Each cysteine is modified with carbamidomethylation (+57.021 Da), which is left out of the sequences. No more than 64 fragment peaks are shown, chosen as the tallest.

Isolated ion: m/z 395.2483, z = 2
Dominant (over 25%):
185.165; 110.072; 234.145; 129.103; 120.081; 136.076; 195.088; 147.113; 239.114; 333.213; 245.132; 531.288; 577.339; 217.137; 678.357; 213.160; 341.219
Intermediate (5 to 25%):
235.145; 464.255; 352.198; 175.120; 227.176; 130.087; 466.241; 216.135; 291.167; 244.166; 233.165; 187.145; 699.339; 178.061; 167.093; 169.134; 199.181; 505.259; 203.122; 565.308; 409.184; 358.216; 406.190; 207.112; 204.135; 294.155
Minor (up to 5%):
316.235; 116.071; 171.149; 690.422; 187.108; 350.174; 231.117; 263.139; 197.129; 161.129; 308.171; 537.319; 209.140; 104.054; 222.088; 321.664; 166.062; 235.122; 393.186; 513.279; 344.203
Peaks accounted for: 147.113 -> y1, 234.145 -> y2, 333.213 -> y3, 464.255 -> y4, 577.339 -> y5, 690.422 -> y6, 213.160 -> b2, 129.103 -> y1-H2O, 130.087 -> y1-NH3, 216.135 -> y2-H2O, 185.165 -> a2, 344.203 -> int(IMV), 358.216 -> int(LIM), 104.054 -> imm(M)
Top hit: VLIMVSK
How sure: 99%
Molecular formula: C36H68N8O9S
Monoisotopic mass: 788.4830 Da
Precursor mass error: -1.2 ppm
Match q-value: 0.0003
Protein match: Formyltetrahydrofolate deformylase (NCU09911, Q7S145)
Species: Neurospora crassa
Neutral mass: 788.482 Da

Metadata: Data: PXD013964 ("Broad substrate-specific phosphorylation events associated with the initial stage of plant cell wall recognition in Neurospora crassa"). The sample analysed here came from Neurospora crassa. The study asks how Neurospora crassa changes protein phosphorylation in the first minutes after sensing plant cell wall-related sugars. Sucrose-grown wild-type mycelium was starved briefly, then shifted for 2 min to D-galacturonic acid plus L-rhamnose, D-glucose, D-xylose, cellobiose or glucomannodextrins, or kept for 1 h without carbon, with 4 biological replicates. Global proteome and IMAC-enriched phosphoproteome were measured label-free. Recorded for this sample: strain: FGSC 2489; genotype: wild type; medium: Vogel's salts, pre-grown on 2% sucrose; treatment: D-galacturonic acid + L-rhamnose; dose: 1 mM each; time: 2 minute. Digested with trypsin. The mass spectrometer was Q Exactive.